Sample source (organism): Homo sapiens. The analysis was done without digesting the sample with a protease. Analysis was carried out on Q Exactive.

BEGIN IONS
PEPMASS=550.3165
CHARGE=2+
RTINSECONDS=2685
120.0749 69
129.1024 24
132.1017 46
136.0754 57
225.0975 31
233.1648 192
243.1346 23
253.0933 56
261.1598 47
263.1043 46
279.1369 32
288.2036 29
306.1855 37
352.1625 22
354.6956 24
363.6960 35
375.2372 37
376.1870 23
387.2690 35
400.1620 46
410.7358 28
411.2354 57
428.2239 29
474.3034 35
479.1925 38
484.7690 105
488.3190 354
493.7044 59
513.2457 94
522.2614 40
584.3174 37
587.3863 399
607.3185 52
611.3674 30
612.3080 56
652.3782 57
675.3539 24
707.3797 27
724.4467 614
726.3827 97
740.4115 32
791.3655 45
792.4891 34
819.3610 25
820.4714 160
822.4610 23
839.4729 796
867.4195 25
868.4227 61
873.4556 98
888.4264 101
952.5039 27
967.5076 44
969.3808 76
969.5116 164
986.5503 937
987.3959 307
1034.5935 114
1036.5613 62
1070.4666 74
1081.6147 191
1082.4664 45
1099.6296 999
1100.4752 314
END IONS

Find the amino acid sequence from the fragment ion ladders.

The neutral mass is 1098.618 Da for the 2+ precursor at m/z 550.3165.

y-ion ladder, read starting at the C-terminus, from H2O plus a proton (19.018):
y1 132.1017: +113.0839 = L/I
y2 288.2036: +156.1019 = R
y3 387.2690: +99.0654 = V
y4 488.3190: +101.0500 = T
y5 587.3863: +99.0673 = V
y6 724.4467: +137.0604 = H
y7 839.4729: +115.0262 = D
y8 986.5503: +147.0774 = F
Subtract the last y ion from the whole peptide (MH+): 113.08 = L/I

Stepping through the b ions from the N-terminus, beginning from a proton (1.007):
b2 261.1598: +260.1525 = possibly F + L/I (order not shown)
b3 376.1870: +115.0272 = D
b4 513.2457: +137.0587 = H
b5 612.3080: +99.0623 = V

The spectrum is assigned to LFDHVTVRI, calculated mass 1098.619 Da. The masses do not tell L from I, so that choice is not read from the ladders.

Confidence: high, 99%
Ion assignments:
132.1017	y1 +I
288.2036	y2 +R
387.2690	y3 +V
488.3190	y4 +T
587.3863	y5 +V
724.4467	y6 +H
839.4729	y7 +D
986.5503	y8 +F
261.1598	b2 +LF
376.1870	b3 +D
513.2457	b4 +H
612.3080	b5 +V
484.7690	b8++ +TVR
411.2354	y7-H2O++
969.5116	y8-NH3
233.1648	a2
584.3174	a5
1099.6296	prec
225.0975	int(DH-CO)
253.0933	int(DH)
263.1043	int(FD)
352.1625	int(DHV)
400.1620	int(FDH)